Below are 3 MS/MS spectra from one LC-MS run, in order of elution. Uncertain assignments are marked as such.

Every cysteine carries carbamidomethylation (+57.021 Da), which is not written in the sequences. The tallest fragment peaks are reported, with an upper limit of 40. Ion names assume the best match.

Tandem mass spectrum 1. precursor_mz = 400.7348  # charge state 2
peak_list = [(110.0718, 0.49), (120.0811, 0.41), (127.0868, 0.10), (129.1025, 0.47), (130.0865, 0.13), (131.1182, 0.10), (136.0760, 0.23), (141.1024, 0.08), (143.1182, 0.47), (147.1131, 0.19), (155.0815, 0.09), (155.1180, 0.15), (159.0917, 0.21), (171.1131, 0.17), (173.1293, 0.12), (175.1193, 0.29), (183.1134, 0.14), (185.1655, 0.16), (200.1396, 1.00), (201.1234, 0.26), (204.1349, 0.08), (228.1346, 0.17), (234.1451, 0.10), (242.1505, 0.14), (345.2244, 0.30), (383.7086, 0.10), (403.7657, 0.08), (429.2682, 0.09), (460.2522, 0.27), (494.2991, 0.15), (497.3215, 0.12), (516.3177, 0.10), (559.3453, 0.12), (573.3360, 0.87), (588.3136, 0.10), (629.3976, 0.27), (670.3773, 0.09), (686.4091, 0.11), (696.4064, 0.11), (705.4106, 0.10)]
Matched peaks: none
Putative IDs: unidentified

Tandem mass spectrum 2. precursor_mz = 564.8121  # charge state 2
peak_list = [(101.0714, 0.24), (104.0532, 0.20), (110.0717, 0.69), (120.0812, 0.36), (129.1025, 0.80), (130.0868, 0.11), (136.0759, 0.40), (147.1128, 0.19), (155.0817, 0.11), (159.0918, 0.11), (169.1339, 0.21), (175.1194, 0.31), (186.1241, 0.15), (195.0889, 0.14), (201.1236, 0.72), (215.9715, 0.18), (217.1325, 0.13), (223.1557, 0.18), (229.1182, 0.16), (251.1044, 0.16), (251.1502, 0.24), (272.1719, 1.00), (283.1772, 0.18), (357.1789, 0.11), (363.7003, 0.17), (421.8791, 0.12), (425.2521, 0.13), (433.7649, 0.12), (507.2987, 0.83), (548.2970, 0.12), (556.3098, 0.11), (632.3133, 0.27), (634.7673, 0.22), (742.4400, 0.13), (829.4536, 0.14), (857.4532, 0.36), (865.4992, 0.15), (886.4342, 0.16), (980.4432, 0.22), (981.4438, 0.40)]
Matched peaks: none
Putative IDs: no peptide assigned

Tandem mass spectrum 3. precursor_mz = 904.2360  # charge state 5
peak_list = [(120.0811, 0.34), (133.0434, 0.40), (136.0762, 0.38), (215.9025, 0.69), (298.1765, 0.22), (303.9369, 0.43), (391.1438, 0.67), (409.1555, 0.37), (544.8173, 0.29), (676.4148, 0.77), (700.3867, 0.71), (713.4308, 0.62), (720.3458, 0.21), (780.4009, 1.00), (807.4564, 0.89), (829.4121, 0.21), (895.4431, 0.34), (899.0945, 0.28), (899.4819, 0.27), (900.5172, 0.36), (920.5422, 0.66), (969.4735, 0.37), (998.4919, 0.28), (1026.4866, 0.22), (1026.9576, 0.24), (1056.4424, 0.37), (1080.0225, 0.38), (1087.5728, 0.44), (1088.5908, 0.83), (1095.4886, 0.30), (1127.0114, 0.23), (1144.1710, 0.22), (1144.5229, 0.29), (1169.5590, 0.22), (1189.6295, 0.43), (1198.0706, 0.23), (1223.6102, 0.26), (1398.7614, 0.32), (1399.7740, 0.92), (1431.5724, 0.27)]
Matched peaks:
imm(F): 120.08
imm(C(cam)): 133.04
imm(Y): 136.08
int PIS: 298.18
y(10) 2+: 544.82
y(6): 676.41
y(7): 807.46
y(8): 920.54
b(17) 2+: 1026.96
b(19) 2+: 1127.01
Putative IDs:
1. KKDYCGCMIIEDEEAPISITLDDTKPDGSM[+15.9949]PAIMGFILAR (0.55)

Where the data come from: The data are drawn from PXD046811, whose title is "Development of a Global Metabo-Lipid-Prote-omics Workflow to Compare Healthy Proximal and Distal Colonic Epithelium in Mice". The analysed material came from Mus musculus. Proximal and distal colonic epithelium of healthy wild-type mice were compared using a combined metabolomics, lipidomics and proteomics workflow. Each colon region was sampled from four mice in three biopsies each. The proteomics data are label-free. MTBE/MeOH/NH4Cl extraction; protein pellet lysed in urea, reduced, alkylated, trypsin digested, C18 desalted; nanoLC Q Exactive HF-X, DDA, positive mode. The sample: genotype: wild type; health: healthy. Peptides were produced with trypsin as the protease. Fragmentation: HCD; instrument: Q Exactive HF-X.